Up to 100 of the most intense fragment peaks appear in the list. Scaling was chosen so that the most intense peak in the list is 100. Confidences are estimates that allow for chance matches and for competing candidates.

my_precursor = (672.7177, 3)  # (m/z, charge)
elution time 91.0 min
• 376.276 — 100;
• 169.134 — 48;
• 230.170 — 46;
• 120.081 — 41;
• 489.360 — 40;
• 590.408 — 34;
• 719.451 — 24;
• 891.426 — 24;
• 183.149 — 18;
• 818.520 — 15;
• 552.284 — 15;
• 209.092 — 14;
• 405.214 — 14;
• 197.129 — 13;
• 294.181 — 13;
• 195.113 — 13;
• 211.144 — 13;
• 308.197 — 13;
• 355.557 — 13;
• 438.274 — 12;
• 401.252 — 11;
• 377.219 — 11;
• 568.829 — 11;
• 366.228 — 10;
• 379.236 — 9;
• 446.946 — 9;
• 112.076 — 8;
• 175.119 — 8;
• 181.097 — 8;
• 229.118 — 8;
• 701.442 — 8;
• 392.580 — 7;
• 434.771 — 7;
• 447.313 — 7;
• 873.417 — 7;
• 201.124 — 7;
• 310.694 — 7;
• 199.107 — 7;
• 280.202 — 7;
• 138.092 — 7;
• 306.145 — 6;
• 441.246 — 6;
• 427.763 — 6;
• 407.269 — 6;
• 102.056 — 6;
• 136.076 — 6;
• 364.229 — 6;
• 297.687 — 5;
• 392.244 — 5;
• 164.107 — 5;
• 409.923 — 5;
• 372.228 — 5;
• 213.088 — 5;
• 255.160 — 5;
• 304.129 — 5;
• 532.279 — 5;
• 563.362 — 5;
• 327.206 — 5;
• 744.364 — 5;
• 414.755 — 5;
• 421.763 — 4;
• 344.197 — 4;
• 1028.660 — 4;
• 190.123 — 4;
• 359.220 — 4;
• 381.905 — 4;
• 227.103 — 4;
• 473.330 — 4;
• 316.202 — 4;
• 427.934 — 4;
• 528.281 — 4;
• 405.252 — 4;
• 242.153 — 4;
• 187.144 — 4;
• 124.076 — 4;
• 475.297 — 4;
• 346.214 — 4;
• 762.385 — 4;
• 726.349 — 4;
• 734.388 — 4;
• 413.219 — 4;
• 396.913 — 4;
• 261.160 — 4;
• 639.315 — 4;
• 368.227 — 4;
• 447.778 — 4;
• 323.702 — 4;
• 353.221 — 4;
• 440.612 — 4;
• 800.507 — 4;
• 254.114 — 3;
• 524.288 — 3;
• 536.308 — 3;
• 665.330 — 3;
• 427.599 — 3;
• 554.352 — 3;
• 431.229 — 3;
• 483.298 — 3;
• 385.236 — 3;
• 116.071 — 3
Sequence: EPPVFSSFPPIVETLK[TMT6plex]
Estimated confidence: 99%
Mods: a TMT 6/10/11-plex tag on K16 | Mass error: +6.5 ppm | Bonds covered: 9 of 15 | Organism: Mus musculus
Peak annotations: 376.276 is y1, 489.360 is y2, 590.408 is y3, 719.451 is y4, 818.520 is y5, 1028.660 is y7, 563.362 is y8^2, 227.103 is b2, 744.364 is b7, 891.426 is b8, 701.442 is y4-H2O, 800.507 is y5-H2O, 401.252 is y5-NH3^2, 554.352 is y8-H2O^2, 209.092 is b2-H2O, 306.145 is b3-H2O, 405.214 is b4-H2O, 552.284 is b5-H2O, 639.315 is b6-H2O, 726.349 is b7-H2O, 873.417 is b8-H2O, 102.056 is a1, 199.107 is a2, 169.134 is PV-CO internal, 183.149 is PI-CO internal, 195.113 is PP internal, 197.129 is PV internal, 201.124 is VE-CO internal, 211.144 is PI internal, 229.118 is VE internal, 294.181 is PPV internal, 308.197 is PPI internal, 344.197 is PVF internal, 407.269 is PPIV internal, 431.229 is PVFS internal, 528.281 is PPVFS internal, 536.308 is PPIVE internal, 665.330 is PVFSSF internal, 120.081 is imm. F, 230.170 is cleaved tag

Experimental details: Derived from Mus musculus. Recorded for this sample: material: skeletal muscle. Proteins were subjected to digestion with trypsin. Measurements were performed with Q Exactive HF as the instrument.